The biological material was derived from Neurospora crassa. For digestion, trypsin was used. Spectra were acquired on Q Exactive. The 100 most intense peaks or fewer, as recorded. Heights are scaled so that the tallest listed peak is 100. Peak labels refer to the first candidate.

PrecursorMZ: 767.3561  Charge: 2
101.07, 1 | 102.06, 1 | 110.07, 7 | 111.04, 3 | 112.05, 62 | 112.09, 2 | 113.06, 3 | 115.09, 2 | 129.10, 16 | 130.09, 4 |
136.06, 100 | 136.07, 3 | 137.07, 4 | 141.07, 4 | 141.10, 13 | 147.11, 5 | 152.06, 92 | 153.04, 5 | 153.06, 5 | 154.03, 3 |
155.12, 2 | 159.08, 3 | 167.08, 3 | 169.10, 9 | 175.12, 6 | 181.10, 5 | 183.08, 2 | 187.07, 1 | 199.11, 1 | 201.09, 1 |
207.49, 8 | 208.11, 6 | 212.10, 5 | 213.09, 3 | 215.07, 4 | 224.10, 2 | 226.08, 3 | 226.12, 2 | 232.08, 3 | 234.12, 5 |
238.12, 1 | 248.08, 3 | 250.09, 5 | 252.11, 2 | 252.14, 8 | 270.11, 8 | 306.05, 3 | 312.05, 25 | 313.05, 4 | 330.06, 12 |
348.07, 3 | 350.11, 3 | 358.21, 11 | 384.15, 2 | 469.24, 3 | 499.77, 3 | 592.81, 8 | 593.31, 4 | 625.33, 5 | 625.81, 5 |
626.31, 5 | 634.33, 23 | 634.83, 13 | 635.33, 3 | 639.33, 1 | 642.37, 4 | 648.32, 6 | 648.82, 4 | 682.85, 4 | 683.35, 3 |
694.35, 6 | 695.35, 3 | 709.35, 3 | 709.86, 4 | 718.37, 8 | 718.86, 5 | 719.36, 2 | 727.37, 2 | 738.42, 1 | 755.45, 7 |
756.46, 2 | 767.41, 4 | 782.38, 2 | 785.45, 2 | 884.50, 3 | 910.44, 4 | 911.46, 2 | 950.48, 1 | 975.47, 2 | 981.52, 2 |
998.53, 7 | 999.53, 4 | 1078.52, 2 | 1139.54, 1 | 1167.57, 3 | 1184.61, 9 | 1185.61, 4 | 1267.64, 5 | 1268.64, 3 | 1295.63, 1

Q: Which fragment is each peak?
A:
- y1, 147.11
- y3, 358.21
- y5, 642.37
- y6, 755.45
- y7, 884.50
- y8, 998.53
- y8^2, 499.77
- y10, 1184.61
- y10^2, 592.81
- b2, 169.10
- b3, 350.11
- y1-H2O, 129.10
- y1-NH3, 130.09
- y4-NH3, 469.24
- y6-NH3, 738.42
- y8-NH3, 981.52
- y10-NH3, 1167.57
- y11-H3PO4, 1267.64
- y11-H3PO4^2, 634.33
- y12-H3PO4^2, 682.85
- b3-H3PO4, 252.14
- b9-H3PO4, 950.48
- b10-H3PO4, 1078.52
- a2, 141.10
- p-H3PO4^2, 718.37
- immonium Q, 101.07
- immonium E, 102.06
- immonium R-NH3, 112.09
- y10^2 M+1, 593.31
- y11-H3PO4^2 M+1, 634.83
- y11-H3PO4^2 M+2, 635.33
- y12-H3PO4^2 M+1, 683.35
- y6 M+1, 756.46
- y8 M+1, 999.53
- y10 M+1, 1185.61
- y11-H3PO4 M+1, 1268.64

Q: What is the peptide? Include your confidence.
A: APT(ph)GENELRQPNK (confidence 0.99)